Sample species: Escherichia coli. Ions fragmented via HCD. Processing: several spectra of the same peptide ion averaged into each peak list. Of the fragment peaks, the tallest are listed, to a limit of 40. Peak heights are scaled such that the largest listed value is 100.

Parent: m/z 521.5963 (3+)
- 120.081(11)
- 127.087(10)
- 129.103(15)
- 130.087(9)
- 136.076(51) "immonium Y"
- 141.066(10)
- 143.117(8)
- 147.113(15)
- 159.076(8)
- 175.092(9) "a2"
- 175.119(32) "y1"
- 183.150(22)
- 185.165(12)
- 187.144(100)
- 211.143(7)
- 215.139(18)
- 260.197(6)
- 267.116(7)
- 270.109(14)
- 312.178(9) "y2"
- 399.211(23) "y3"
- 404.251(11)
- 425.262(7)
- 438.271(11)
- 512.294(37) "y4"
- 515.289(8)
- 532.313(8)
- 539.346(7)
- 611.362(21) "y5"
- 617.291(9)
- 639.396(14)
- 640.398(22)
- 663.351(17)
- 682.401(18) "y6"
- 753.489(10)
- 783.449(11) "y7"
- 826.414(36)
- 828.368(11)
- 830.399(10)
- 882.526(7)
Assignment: MAK(carb)DAGYTAVISHR
Assignment confidence: toss-up
Runners-up: (carb)-MAKDAGYTAVISHR (long shot)
The peaks do not settle the modification site.
Source protein: Enolase (eno, P0A6P9); Taxon: Escherichia coli